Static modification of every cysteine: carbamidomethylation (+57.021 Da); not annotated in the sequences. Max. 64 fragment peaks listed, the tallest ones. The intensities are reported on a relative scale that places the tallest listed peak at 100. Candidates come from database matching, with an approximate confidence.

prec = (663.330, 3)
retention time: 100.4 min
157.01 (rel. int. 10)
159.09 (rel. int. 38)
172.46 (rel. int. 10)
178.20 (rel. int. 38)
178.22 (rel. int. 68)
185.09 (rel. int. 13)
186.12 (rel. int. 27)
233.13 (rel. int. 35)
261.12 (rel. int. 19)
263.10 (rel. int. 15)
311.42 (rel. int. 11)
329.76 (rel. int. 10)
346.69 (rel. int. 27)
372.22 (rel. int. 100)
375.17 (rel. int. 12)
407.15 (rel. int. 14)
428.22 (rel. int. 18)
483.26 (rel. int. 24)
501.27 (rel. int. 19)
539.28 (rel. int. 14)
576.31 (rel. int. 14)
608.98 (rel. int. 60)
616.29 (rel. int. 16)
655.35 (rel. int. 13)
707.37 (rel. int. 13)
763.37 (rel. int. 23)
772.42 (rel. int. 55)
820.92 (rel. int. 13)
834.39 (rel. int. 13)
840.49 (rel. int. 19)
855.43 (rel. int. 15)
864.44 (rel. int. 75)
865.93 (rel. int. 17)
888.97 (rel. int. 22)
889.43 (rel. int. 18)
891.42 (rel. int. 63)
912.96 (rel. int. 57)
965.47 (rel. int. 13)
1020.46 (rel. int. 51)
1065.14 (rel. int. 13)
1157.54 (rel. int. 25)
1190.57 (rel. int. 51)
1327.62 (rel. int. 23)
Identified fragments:
* 372.22 = y4
* 501.27 = y5
* 616.29 = y6
* 763.37 = y7
* 834.39 = y8
* 891.42 = y9
* 1020.46 = y10
* 1190.57 = y12
* 1327.62 = y13
* 820.92 = y16(2+)
* 864.44 = y17(2+)
* 912.96 = y18(2+)
* 608.98 = y18(3+)
* 261.12 = b2
* 855.43 = b8
* 428.22 = b8(2+)
* 483.26 = y5-H2O
* 233.13 = a2
* 185.09 = PS internal
* 263.10 = FD internal
ID: YPSLSIHGIEGAFDEPGAK [99%]
Modified residues: none
Molecular formula: C90H134N22O29
Explained intensity: 58%
Cleavages seen: 13 of 18
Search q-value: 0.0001
Precursor neutral mass: 1986.968 Da
Residues whose order the peaks leave open: L4-I6, P16-K19

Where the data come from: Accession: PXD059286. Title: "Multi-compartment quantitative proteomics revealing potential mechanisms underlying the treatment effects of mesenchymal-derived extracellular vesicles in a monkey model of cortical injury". Sampled organism(s): Macaca mulatta. Protease for the digest: trypsin. Mass spectrometer Orbitrap Fusion Lumos, fragmentation HCD.